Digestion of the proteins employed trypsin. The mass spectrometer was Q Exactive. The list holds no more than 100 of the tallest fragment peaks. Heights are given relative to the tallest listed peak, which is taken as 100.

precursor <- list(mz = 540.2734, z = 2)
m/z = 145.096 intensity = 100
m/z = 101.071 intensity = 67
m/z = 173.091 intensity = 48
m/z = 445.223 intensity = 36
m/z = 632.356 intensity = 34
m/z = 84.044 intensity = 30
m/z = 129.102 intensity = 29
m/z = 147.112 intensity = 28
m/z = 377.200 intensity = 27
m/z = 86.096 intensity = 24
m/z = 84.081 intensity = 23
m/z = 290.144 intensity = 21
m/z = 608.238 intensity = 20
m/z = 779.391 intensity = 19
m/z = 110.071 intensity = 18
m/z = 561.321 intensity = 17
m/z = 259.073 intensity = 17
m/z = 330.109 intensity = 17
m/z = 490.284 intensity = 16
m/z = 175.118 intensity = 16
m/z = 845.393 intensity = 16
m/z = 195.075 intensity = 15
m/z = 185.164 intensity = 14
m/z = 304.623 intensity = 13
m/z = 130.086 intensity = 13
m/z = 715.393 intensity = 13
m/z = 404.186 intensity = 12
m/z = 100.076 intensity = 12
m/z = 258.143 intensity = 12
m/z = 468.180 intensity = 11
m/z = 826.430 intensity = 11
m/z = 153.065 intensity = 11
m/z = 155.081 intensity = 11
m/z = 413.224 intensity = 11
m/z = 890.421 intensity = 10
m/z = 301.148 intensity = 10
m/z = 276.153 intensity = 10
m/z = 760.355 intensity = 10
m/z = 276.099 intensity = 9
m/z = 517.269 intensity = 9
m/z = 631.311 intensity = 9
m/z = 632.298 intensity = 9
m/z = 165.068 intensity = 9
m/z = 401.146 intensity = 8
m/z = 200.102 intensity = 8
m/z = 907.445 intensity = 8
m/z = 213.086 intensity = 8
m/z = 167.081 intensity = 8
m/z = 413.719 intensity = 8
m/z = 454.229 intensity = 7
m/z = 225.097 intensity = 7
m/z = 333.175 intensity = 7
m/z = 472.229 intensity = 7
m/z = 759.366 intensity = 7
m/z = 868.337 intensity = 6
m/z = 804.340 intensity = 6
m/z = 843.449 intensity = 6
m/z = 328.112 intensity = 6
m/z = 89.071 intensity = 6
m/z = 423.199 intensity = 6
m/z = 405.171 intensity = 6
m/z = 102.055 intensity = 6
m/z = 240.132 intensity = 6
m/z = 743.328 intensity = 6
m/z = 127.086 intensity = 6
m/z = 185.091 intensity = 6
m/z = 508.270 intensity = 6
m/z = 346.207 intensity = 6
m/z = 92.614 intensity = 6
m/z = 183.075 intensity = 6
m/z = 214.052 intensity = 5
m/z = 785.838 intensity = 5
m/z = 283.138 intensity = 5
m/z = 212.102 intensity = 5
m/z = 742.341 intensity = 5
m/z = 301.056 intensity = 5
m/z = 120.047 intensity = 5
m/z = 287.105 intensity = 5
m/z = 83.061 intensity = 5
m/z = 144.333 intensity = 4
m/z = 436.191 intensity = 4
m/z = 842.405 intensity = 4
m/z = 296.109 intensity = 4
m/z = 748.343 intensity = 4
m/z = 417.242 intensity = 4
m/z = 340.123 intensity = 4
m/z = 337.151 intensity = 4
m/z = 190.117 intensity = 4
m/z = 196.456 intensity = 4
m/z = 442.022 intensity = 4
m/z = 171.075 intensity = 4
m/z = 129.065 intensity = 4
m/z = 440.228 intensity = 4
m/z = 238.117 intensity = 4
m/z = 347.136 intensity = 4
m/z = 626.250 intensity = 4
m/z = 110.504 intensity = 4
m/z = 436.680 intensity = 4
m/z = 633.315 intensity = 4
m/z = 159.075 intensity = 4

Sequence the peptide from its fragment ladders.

Precursor neutral mass is 1078.532 Da (m/z 540.2734, charge state 2+).

Beginning at water plus a proton (19.018), read the y ions from the C-terminus:
y1 147.112: +128.094 = K
y2 276.153: +129.041 = E
y3 377.200: +101.047 = T
y4 490.284: +113.084 = L/I
y5 561.321: +71.037 = A
y6 632.356: +71.035 = A
y7 779.391: +147.035 = M(+15.99)
y8 907.445: +128.054 = Q
From the final y ion to the whole peptide (MH+): 172.09 = a gap that fits A + T (order open)

b ions in order from the N-terminus, measured from a proton (1.007):
b2 173.091: +172.084 = a gap that fits A + T (order open)
b3 301.148: +128.057 = Q

From these steps alone: <172.084>QM(+15.99)AALTEK. Read L as L or I.

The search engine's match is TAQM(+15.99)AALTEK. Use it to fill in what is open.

TA accounts for the 172.084 gap (calc. 172.085).
Peptide mass: 1078.533 Da (calculated).

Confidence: 99%
Peak identities: 147.112 is y1; 276.153 is y2; 377.200 is y3; 490.284 is y4; 561.321 is y5; 632.356 is y6; 779.391 is y7; 907.445 is y8; 454.229 is y8 2+; 173.091 is b2; 301.148 is b3; 129.102 is y1-H2O; 130.086 is y1-NH3; 258.143 is y2-H2O; 715.393 is y7-CH4SO; 843.449 is y8-CH4SO; 890.421 is y8-NH3; 445.223 is y8-H2O 2+; 155.081 is b2-H2O; 283.138 is b3-H2O; 145.096 is a2; 508.270 is precursor-CH4SO 2+; 347.136 is int. AQM(+15.99); 84.044 is immonium E-H2O; 84.081 is immonium K-NH3; 86.096 is immonium L/I; 101.071 is immonium Q; 102.055 is immonium E
Likely co-fragmented peptide: HSDQASM(+15.99)PDDTAAQK, charge 3, m/z 539.90; its peaks: 225.097 is b2; 340.123 is b3; 346.207 is y3; 417.242 is y4; 468.180 is b4; 626.250 is b6; 633.315 is y6; 748.343 is y7; 845.393 is y8